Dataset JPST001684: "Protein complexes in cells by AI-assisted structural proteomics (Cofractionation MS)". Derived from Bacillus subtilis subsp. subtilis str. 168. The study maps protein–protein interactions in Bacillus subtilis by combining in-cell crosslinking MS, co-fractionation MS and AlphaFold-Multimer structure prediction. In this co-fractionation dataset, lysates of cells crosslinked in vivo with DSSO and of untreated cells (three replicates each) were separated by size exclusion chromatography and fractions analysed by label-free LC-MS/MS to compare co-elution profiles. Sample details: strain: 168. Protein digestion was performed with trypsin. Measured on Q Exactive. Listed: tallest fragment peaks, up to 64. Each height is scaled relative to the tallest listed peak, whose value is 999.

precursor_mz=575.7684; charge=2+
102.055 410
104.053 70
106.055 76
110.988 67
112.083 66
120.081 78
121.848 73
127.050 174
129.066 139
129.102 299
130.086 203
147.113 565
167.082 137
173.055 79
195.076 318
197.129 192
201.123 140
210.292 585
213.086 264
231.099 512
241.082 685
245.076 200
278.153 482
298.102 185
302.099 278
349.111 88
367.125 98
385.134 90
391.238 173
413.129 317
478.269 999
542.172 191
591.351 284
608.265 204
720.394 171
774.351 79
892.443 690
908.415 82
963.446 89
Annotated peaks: 147.113 [y(1)] | 278.153 [y(2)] | 391.238 [y(3)] | 478.269 [y(4)] | 591.351 [y(5)] | 720.394 [y(6)] | 892.443 [y(8)] | 129.102 [y(1)-H2O] | 130.086 [y(1)-NH3] | 241.082 [b(2)-H2O] | 298.102 [b(3)-H2O] | 413.129 [b(4)-H2O] | 542.172 [b(5)-H2O] | 102.055 [a(1)] | 231.099 [a(2)] | 173.055 [int GD] | 201.123 [int IS] | 245.076 [int DE] | 302.099 [int EGD] | 104.053 [immonium M]
Interpretation: EEGDEISLMK
Confidence: 99%
Modifications: none; Elemental formula: C47H79N11O20S; Theoretical neutral mass: 1149.5224 Da; Mass error: -0.1 ppm; Share of listed intensity explained: 71%; Cleavages seen: 7 of 9; Source protein: Vegetative protein 296 (sufC, P80866); Protein positions: 112-121; Organism: Bacillus subtilis; Observed mass: 1149.522 Da; Order not shown by the fragments: G3-D4